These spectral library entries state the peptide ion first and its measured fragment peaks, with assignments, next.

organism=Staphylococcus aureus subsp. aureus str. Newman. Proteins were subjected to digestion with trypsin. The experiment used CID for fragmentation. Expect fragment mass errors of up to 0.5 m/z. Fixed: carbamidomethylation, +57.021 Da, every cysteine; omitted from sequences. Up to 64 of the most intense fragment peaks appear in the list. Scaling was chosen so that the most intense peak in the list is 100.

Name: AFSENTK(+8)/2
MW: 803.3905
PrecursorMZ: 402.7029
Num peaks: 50
120.07 4 Imm-F
159.07 1
187.10 2
191.06 18 a2
219.06 16 b2
291.15 3
299.16 1
306.21 1
321.22 2
326.98 1
355.11 2
358.15 1
361.26 1
364.26 1
367.20 6 y6++
370.24 3 y3
376.48 2
379.46 3
380.43 1
382.30 2
384.54 5
385.26 3
388.18 3
390.79 17
393.64 100 parent-H2O++
394.25 6
396.03 4
396.94 2
445.24 2
445.98 5
468.26 3
477.34 2
479.71 1
480.36 3
489.39 2
499.28 2
501.31 1
510.15 12
510.83 3
521.83 1
530.61 2
553.46 1
566.09 1
568.35 2 y5-H2O
585.33 5
586.31 62 y5
608.36 1
619.45 1
626.31 5
727.46 1
Reliability: 95%